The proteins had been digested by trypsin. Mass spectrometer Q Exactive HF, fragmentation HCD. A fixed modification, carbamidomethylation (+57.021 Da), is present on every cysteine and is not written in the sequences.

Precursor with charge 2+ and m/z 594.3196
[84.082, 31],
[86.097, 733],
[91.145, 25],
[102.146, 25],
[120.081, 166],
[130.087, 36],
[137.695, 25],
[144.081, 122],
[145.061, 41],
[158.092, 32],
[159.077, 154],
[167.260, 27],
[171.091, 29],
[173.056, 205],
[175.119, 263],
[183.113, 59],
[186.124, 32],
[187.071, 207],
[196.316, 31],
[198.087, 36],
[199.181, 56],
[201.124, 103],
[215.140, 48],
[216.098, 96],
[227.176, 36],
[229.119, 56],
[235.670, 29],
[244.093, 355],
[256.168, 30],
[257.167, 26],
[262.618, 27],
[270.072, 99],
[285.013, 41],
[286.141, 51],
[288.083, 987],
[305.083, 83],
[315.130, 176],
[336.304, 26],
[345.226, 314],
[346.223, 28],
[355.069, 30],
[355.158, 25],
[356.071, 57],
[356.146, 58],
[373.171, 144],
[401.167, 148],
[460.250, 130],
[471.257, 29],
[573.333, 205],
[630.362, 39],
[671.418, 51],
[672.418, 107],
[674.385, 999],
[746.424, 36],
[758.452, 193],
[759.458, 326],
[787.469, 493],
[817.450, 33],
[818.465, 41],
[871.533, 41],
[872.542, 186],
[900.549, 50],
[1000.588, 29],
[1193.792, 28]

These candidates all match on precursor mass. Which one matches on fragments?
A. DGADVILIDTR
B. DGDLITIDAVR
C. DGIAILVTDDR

B
Matching the b and y ions to the spectrum gives 3 for A, 10 for B and 3 for C.

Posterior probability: 0.99
Fragment matches: {"y6": 674.39, "b3": 288.08, "imm(L/I)": 86.10, "y7": 787.47, "y3": 345.23, "y1": 175.12, "DA internal": 187.07, "y5": 573.33, "b2": 173.06, "DA-CO internal": 159.08, "b4": 401.17, "a4": 373.17, "y4": 460.25, "DL-CO internal": 201.12, "b3-H2O": 270.07, "DL internal": 229.12, "LI-CO internal": 199.18, "GDL internal": 286.14, "y8": 900.55, "IT internal": 215.14, "a2": 145.06, "LI internal": 227.18, "y1-NH3": 158.09}